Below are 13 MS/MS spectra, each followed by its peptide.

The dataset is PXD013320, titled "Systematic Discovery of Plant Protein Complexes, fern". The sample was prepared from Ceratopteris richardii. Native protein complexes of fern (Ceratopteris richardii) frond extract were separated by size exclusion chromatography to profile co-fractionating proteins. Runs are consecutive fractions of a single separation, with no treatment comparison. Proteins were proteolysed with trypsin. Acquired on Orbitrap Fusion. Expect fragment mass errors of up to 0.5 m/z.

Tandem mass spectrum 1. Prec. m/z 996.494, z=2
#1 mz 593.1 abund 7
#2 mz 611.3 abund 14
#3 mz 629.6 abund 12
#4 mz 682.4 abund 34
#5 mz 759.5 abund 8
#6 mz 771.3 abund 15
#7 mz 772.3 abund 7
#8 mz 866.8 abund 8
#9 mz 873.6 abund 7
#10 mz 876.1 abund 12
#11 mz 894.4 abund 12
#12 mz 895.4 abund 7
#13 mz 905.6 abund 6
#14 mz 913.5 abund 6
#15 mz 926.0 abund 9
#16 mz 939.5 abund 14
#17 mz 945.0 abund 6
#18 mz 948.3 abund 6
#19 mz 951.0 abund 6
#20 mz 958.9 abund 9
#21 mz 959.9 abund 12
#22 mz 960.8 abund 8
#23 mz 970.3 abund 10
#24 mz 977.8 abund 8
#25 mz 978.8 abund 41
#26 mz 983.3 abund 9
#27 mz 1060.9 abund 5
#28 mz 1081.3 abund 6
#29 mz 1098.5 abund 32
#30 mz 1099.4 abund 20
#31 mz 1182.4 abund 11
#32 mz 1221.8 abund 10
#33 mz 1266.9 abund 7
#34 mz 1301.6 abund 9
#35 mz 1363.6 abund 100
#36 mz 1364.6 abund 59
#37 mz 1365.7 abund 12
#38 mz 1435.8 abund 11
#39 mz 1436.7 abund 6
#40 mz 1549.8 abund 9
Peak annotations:
611.3	b6-H2O
629.6	b6
682.4	y13 2+
771.3	y7
772.3	y7 isotope
894.4	b9
895.4	b9 isotope
983.3	y9-H2O
1098.5	y10
1099.4	y10 isotope
1221.8	b12
1363.6	y13
1364.6	y13 isotope
1549.8	y15
Ranked matches:
1. ELTVDAPPAPETPPATEEK	strong, 90%

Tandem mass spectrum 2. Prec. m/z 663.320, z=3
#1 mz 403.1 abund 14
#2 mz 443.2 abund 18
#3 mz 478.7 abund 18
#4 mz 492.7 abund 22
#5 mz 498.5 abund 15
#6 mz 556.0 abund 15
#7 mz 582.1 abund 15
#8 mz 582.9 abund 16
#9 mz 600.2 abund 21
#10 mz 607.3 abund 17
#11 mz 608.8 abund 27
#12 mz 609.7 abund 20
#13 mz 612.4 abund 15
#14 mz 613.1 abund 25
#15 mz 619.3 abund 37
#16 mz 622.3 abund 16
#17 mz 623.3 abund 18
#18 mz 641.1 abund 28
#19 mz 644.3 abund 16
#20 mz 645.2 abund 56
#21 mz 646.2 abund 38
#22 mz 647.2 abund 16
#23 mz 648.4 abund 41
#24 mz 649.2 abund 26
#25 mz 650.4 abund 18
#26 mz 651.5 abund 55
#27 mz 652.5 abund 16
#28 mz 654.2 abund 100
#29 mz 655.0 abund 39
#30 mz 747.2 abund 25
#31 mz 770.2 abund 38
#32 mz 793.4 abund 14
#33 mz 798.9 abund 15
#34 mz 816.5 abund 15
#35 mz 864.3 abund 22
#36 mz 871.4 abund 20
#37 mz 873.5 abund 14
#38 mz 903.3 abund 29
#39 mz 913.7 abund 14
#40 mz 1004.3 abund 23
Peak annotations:
443.2	b8 2+ or y9-H2O 2+
492.7	b9 2+
612.4	b12-H2O 2+
619.3	b6
648.4	y6
747.2	y7
798.9	y16 2+
864.3	y17 2+ or b17 2+
903.3	y9
1004.3	y10
Ranked matches:
1. YPMVAGHEVTGVVDDVGDK	strong, 90%

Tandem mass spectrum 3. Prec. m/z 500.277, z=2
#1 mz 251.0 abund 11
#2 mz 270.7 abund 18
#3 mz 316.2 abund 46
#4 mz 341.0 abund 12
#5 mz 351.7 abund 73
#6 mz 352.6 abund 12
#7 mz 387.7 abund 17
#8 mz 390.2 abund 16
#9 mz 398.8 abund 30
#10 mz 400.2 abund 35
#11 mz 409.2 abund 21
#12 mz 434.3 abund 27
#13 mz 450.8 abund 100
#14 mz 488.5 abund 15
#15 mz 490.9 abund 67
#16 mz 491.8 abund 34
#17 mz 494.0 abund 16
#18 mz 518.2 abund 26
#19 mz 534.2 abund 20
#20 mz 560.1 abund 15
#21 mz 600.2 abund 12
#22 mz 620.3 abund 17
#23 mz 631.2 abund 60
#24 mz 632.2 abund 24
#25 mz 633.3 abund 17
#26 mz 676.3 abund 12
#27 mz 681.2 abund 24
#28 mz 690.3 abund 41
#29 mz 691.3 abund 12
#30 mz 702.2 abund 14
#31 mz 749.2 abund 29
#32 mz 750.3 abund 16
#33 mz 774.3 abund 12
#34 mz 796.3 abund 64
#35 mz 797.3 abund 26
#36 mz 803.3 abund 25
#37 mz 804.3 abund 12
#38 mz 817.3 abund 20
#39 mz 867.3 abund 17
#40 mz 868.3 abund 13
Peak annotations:
450.8	y9 2+
490.9	parent-H2O 2+
534.2	y5
690.3	y7
691.3	y7 isotope
803.3	y8
804.3	y8 isotope
Ranked matches:
1. VPIGVGENSK	very strong, 99%

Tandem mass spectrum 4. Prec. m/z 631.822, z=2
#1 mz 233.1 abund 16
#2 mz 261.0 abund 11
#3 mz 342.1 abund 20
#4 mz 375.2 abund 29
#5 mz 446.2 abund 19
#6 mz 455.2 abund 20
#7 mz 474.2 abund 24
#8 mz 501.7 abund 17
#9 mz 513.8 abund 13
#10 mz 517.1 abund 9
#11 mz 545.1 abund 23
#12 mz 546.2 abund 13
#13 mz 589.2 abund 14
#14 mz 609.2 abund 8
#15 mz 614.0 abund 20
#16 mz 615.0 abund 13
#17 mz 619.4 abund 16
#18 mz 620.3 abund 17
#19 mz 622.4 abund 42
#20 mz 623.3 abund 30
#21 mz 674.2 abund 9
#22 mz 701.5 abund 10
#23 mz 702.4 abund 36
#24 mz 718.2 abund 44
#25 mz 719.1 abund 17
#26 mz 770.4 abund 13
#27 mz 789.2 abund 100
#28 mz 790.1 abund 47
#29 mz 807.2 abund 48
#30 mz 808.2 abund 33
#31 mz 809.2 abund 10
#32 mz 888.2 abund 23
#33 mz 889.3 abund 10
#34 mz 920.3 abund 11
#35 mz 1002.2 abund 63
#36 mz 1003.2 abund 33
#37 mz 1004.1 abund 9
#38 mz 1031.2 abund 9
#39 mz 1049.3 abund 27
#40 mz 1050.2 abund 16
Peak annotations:
233.1	a2
261.0	b2
375.2	b3
446.2	a4
474.2	b4
501.7	y9 2+
545.1	b5
589.2	y5
622.4	parent-H2O 2+
674.2	b6
718.2	y6
719.1	y6 isotope
789.2	y7
790.1	y7 isotope
888.2	y8
889.3	y8 isotope
1002.2	y9
1003.2	y9 isotope
1031.2	b9
Ranked matches:
1. FINVAEEDIGR	very strong, 99%

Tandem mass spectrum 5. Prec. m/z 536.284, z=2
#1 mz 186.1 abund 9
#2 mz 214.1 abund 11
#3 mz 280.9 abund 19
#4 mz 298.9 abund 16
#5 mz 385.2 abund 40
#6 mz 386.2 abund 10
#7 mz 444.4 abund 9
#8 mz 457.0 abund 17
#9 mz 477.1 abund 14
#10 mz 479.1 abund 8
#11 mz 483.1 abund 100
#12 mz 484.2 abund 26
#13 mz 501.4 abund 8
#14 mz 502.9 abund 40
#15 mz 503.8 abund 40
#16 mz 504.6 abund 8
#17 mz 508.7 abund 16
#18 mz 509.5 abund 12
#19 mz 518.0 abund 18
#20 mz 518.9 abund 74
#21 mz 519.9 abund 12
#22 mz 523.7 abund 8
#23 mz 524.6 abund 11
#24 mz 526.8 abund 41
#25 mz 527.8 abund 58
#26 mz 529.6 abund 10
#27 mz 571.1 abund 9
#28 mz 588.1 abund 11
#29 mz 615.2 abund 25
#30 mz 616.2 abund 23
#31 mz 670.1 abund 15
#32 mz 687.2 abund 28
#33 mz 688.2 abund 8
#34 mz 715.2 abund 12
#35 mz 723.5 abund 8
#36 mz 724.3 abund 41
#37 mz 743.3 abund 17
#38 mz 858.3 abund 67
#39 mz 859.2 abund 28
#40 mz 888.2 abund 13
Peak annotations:
186.1	a2
214.1	b2
385.2	y3
386.2	y3 isotope
457.0	b5
479.1	y9 2+
484.2	y4
526.8	parent-H2O 2+
571.1	b6-NH3
588.1	b6
615.2	y5
670.1	b7-NH3
687.2	b7
688.2	b7 isotope
743.3	y7
858.3	y8
859.2	y8 isotope
Ranked matches:
1. NVDGAMVPLR	very strong, 99%

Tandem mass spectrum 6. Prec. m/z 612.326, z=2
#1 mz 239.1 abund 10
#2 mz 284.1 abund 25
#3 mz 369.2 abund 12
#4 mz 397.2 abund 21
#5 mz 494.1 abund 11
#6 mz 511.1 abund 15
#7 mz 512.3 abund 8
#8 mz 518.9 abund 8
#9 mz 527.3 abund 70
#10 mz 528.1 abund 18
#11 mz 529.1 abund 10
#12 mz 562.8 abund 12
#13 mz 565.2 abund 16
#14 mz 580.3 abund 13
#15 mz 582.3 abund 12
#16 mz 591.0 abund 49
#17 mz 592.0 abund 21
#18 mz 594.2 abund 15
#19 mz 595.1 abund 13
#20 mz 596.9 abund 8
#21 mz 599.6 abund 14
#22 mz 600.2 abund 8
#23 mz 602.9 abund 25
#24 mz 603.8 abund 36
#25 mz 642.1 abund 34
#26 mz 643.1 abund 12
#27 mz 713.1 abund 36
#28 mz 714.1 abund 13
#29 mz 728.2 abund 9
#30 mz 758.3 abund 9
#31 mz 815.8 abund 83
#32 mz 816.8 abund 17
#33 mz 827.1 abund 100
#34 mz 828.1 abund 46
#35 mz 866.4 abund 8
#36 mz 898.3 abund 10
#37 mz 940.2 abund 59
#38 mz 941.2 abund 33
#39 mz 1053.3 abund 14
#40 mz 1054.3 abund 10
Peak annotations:
284.1	b3
369.2	a4
397.2	b4
494.1	b5-NH3
511.1	b5
527.3	y9 2+
528.1	y4
562.8	y10 2+
565.2	b6-NH3
582.3	b6
642.1	y5
643.1	y5 isotope
713.1	y6
714.1	y6 isotope
827.1	y7
828.1	y7 isotope
940.2	y8
941.2	y8 isotope
1053.3	y9
1054.3	y9 isotope
Ranked matches:
1. VAILNANYM[+15.9949]AK	very strong, 99%

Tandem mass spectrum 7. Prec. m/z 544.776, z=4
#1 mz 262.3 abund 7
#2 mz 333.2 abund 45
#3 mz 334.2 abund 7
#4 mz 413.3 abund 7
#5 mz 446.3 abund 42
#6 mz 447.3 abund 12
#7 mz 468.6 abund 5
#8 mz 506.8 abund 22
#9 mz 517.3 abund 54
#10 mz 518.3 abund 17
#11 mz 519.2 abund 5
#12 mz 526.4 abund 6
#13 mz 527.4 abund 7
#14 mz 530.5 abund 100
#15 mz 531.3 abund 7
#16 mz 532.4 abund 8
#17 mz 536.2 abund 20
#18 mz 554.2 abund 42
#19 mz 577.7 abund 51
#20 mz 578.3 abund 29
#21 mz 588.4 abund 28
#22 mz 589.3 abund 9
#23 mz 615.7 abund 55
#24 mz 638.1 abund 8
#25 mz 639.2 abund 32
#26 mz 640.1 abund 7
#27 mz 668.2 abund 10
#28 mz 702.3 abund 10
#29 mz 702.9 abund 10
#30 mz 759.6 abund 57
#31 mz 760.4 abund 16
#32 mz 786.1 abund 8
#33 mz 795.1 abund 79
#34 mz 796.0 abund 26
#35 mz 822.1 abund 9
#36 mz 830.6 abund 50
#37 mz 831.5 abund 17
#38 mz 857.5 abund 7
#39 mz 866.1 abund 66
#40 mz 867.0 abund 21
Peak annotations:
262.3	y2
333.2	y3
446.3	y4
447.3	y4 isotope
468.6	b13 3+
506.8	b14 3+
517.3	y5
518.3	y5 isotope
530.5	b15 3+
554.2	b16 3+
577.7	b17 3+
588.4	y6
589.3	y6 isotope
615.7	b18 3+
638.1	b12 2+
639.2	b19 3+
668.2	b20 3+
702.3	b13 2+
759.6	b14 2+
795.1	b15 2+
830.6	b16 2+
866.1	b17 2+
Ranked matches:
1. ALHGSKDEAFFAENAAALASR	strong, 90%

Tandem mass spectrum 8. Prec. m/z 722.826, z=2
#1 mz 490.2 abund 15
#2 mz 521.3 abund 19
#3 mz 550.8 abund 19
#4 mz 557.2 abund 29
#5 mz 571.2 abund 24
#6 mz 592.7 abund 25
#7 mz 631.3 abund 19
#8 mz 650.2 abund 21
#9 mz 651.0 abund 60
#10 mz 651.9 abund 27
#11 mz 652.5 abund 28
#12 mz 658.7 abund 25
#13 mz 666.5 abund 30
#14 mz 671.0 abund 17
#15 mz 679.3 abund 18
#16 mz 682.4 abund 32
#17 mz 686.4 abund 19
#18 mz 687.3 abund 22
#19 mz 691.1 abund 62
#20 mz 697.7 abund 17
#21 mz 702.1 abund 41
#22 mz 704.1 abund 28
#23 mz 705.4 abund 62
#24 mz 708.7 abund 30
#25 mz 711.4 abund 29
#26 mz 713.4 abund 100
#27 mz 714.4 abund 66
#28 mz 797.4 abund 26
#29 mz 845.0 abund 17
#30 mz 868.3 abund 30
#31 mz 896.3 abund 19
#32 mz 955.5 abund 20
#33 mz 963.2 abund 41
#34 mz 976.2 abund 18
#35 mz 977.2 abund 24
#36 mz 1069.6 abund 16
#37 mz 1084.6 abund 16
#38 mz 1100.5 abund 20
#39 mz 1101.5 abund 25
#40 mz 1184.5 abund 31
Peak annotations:
490.2	b4
521.3	y4
592.7	y10 2+
631.3	b6-NH3
650.2	y5
666.5	y11 2+
713.4	parent-H2O 2+
797.4	y6
868.3	y7
955.5	y8
1069.6	y9
1184.5	y10
Ranked matches:
1. LFDNSAM[+15.9949]ENLM[+15.9949]K	very strong, 99%

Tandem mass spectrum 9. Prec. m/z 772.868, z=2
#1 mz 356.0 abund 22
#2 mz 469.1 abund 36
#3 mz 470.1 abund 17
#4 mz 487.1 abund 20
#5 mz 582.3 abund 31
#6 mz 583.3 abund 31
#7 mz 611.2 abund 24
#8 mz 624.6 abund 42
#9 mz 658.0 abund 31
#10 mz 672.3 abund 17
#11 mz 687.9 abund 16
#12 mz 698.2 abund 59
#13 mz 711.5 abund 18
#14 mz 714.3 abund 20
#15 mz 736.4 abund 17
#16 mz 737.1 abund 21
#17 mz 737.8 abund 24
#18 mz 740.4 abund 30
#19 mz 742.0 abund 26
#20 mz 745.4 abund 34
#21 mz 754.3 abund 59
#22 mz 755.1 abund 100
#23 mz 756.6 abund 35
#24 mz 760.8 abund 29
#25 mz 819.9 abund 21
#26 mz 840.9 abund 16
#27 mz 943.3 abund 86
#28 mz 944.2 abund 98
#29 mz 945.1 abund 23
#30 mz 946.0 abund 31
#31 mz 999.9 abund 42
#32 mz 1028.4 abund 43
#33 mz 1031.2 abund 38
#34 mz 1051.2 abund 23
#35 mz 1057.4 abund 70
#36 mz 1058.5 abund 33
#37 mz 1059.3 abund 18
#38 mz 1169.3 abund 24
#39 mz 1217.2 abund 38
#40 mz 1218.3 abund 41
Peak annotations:
611.2	y5
740.4	y6
1031.2	y9 or b10
1217.2	b11
Ranked matches:
1. DVEAVM[+15.9949]SGEPWPLV	strong, 90%

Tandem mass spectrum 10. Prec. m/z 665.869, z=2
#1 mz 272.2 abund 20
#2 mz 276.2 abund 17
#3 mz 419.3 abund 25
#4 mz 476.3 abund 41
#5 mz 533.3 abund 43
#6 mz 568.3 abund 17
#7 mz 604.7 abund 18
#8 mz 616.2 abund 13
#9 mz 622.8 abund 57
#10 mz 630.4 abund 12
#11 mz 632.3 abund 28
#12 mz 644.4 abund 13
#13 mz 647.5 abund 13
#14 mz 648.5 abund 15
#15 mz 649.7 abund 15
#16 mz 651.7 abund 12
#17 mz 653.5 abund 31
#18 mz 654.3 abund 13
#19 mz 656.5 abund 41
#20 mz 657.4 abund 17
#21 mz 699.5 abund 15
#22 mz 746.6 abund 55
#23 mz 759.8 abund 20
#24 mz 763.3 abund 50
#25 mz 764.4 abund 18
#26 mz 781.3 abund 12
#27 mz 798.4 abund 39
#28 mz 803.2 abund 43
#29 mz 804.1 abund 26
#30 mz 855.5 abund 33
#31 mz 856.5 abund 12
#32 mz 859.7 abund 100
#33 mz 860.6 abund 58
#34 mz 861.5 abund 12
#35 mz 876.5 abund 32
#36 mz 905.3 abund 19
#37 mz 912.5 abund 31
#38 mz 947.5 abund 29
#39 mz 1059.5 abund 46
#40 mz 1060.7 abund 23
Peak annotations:
272.2	y2
419.3	y3
476.3	y4
533.3	y5
568.3	b6
632.3	y6
763.3	y7
764.4	y7 isotope
798.4	b8
855.5	b9
856.5	b9 isotope
876.5	y8
912.5	b10
947.5	y9
1059.5	b11
Ranked matches:
1. GVNIAIMVGGFPR	very strong, 99%

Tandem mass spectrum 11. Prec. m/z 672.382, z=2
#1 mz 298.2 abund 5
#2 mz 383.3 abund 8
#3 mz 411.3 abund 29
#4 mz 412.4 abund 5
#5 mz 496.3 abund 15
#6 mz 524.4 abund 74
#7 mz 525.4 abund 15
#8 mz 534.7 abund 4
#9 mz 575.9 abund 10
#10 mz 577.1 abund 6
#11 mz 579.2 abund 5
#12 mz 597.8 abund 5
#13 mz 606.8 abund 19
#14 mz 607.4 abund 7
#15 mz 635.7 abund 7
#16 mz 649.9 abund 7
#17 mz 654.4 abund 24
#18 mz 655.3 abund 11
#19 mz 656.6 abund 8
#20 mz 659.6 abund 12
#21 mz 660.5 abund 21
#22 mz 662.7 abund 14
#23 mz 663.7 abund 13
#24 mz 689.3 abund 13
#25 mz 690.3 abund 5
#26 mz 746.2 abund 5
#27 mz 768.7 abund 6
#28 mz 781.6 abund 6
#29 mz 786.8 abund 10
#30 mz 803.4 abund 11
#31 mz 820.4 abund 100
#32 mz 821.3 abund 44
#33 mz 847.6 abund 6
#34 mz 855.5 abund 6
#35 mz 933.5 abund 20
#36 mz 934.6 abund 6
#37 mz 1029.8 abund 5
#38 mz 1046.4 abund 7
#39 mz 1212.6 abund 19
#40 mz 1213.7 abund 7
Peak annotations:
298.2	b3
383.3	a4
411.3	b4
412.4	b4 isotope
496.3	a5
524.4	b5
525.4	b5 isotope
768.7	b7
803.4	y7-NH3
820.4	y7
821.3	y7 isotope
855.5	b8
933.5	y8
934.6	y8 isotope
1046.4	y9
1212.6	b11
Ranked matches:
1. ILALLPFSNNEI	very strong, 99%

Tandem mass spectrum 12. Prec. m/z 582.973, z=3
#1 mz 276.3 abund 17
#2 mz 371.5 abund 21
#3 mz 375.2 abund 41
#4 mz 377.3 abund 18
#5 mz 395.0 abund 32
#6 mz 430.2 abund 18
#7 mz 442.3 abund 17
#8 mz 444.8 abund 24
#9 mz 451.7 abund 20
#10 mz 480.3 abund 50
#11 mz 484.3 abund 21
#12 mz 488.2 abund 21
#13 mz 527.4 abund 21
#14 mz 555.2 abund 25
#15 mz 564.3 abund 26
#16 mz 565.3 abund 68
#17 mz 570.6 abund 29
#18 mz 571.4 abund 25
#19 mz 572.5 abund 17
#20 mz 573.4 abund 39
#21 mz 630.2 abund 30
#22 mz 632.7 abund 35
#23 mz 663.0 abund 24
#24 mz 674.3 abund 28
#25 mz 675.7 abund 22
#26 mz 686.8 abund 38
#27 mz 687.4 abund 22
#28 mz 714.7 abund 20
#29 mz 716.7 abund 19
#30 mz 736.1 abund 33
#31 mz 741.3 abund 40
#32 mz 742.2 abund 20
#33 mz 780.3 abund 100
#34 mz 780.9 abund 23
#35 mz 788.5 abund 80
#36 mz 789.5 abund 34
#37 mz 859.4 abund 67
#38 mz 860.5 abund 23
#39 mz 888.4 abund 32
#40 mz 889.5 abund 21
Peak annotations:
276.3	y2
371.5	b8 2+
375.2	y3
430.2	y7 2+
444.8	b9 2+
480.3	b10 2+
484.3	b5
488.2	y4
555.2	b6
630.2	b12 2+
632.7	y11 2+
674.3	y5
686.8	b13 2+
736.1	b14 2+
741.3	b8
742.2	b8 isotope
788.5	y6
789.5	y6 isotope
859.4	y7
860.5	y7 isotope
888.4	b9
889.5	b9 isotope
Ranked matches:
1. VAEAIAEGFANWLVEK	very strong, 99%

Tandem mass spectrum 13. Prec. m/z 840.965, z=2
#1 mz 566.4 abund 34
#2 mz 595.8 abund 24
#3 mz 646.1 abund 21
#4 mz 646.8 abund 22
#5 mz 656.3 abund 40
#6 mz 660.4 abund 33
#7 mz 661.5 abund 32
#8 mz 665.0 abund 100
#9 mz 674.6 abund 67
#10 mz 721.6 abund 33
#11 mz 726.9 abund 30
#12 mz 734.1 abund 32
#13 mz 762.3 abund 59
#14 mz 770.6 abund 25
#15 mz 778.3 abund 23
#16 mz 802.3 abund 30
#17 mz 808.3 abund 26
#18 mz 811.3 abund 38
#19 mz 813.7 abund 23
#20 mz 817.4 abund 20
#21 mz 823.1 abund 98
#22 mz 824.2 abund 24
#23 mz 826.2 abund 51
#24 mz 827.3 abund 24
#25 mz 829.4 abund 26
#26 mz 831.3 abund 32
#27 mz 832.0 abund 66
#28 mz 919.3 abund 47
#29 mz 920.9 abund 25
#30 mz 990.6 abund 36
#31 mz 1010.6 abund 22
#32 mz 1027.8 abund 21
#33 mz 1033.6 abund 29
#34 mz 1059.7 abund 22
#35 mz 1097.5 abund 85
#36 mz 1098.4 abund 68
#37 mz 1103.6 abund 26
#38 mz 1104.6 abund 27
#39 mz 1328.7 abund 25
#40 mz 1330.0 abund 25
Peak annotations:
665.0	y13 2+
721.6	y14 2+
762.3	b7
832.0	parent-H2O 2+
919.3	y9
990.6	y10
1103.6	y11
1328.7	y13
Ranked matches:
1. [-17.0265]-QKLPQLAGTSIEGVEK	strong, 90%